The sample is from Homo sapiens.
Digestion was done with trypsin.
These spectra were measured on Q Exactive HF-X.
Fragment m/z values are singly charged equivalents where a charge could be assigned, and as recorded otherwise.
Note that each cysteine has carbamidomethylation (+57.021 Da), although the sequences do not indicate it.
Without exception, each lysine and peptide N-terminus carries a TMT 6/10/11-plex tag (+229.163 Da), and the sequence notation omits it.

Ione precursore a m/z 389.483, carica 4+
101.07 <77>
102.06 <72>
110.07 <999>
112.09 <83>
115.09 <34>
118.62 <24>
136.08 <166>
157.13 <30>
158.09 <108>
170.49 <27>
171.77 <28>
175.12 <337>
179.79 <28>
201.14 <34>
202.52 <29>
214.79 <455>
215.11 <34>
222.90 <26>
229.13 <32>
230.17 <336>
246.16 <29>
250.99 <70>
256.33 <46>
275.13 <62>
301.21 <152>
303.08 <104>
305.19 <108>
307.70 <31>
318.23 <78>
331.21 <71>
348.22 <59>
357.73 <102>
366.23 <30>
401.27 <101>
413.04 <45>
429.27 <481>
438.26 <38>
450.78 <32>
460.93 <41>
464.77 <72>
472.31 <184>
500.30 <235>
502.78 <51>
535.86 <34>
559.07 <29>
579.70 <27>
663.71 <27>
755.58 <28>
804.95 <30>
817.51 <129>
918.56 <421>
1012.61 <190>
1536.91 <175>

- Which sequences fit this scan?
  AQAHTKEVGR
Match probability: 99%

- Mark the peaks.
  101.07 [imm. Q] | 102.06 [imm. E] | 110.07 [imm. H] | 112.09 [imm. R-NH3] | 158.09 [y1-NH3] | 175.12 [y1] | 215.11 [y2-NH3] | 230.17 [intact tag] | 301.21 [b1] | 331.21 [y3] | 401.27 [a2] | 429.27 [b2] | 450.78 [y6-H2O++] | 472.31 [a3] | 500.30 [b3] | 817.51 [y5] | 918.56 [y6]

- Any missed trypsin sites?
  Yes; the enzyme missed 1, after K6.

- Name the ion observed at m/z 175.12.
  Identity of m/z 175.12: y1 - the last residue (R), charge 1+.

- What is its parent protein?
  Supervillin (SVIL, O95425), residues 1930 to 1939.

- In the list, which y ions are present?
  y1, y3, y5 and y6.